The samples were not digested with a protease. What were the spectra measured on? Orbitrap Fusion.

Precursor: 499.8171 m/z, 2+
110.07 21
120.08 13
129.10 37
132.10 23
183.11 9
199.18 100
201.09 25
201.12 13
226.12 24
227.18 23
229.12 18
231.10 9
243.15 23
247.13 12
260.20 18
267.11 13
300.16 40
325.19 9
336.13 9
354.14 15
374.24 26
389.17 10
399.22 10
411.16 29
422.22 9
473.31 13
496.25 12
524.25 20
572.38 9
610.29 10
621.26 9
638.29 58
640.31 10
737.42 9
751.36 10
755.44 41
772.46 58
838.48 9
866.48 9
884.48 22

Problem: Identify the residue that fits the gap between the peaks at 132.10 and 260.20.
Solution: Here the gap is 128.10, a match for lysine (K) with its residue mass of 128.09.

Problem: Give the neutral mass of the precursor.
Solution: From (m/z − 1.00728) × 2 we get 997.620 Da.

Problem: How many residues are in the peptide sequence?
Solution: 9 residues in total.

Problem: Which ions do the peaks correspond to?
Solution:
m/z 132.10: y1 +I
m/z 260.20: y2 +K
m/z 374.24: y3 +N
m/z 473.31: y4 +V
m/z 572.38: y5 +V
m/z 772.46: y7 +AE
m/z 227.18: b2 +II
m/z 755.44: y7-NH3
m/z 199.18: a2
m/z 300.16: int. AEV
m/z 399.22: int. AEVV

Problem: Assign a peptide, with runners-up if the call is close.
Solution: IIAEVVNKI 99%

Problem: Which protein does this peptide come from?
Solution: Unconventional myosin-Ib (MYO1B, O43795), residues 988 to 996.